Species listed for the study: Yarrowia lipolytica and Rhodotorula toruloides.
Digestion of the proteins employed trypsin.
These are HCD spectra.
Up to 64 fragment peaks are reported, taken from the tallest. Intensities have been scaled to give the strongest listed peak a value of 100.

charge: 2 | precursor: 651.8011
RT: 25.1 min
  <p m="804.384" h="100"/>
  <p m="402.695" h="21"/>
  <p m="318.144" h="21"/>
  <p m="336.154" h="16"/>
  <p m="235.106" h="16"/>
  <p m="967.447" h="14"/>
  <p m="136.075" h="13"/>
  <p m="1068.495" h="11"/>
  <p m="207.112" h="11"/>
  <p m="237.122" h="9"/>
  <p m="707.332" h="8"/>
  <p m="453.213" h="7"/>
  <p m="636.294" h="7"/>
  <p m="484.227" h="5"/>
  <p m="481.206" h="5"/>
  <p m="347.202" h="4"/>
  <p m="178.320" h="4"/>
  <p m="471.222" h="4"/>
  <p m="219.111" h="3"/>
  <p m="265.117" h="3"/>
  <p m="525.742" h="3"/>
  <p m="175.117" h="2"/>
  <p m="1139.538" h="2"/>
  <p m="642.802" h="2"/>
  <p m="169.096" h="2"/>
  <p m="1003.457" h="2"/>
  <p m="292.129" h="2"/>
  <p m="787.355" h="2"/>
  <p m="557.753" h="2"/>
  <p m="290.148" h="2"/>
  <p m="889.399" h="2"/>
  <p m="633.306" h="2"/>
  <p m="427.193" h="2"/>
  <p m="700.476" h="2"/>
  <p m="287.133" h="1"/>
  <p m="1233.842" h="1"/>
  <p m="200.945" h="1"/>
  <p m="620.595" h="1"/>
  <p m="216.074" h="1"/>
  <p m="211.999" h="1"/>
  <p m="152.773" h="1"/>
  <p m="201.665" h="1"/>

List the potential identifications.
YATYPASSDTAR
Assignment confidence: 0.99
Alternative assignments: none

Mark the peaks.
136.075,imm Y
169.096,internal PA
175.117,y1
207.112,a2
235.106,b2
237.122,internal TY-CO
265.117,internal TY
318.144,b3-H2O
336.154,b3
347.202,y3
402.695,y8^2
481.206,b4-H2O
484.227,y9^2
525.742,y10-H2O^2
636.294,y6
707.332,y7
787.355,y8-NH3
804.384,y8
967.447,y9
1068.495,y10
1139.538,y11

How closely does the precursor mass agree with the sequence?
Calculated m/z: 651.8017; error: -0.9 ppm.

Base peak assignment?
What appears at m/z 804.384 is y8, namely the last 8 residues (PASSDTAR), charge 1+.

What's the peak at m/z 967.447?
The annotation at m/z 967.447 is y9, which stands for the last 9 residues (YPASSDTAR), charge 1+.